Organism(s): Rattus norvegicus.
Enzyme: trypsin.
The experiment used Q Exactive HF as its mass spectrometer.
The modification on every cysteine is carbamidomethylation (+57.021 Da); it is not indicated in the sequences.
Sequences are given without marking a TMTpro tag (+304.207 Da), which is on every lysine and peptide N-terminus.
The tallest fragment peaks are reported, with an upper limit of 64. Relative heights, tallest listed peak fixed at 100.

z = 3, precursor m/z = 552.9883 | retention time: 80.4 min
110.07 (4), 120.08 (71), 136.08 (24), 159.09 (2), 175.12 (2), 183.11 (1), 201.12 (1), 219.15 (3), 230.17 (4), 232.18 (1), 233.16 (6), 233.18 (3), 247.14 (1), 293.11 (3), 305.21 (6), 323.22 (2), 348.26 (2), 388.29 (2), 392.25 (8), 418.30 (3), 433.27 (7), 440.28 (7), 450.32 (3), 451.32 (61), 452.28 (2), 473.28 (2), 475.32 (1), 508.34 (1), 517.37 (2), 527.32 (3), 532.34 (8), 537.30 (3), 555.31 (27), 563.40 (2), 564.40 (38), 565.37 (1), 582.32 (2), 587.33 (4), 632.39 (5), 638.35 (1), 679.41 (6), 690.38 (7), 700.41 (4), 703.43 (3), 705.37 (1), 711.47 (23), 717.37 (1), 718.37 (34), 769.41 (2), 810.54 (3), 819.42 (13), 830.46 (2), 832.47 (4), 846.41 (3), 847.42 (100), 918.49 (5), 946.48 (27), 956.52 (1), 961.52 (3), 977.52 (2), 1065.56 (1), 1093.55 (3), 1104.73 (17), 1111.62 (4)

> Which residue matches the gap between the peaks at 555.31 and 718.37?
The gap comes to 163.06. The residue that fits is tyrosine (Y), residue mass 163.06.

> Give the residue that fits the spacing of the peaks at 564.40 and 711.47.
Peak-to-peak difference 147.07; matches phenylalanine (F), residue mass 147.07.

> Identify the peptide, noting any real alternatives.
{"SYYEVFLK": "99%"}

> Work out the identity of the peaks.
847.42  b4
120.08  imm F
451.32  y1
564.40  y2
718.37  b3
946.48  b5
555.31  b2
136.08  imm Y
711.47  y3
819.42  a4
392.25  b1
690.38  a3
305.21  cleaved tag
918.49  a5
527.32  a2
1093.55  b6
537.30  b2-H2O
810.54  y4
219.15  internal VF-CO
293.11  internal YE
247.14  internal VF
1065.56  a6

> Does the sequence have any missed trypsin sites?
Zero.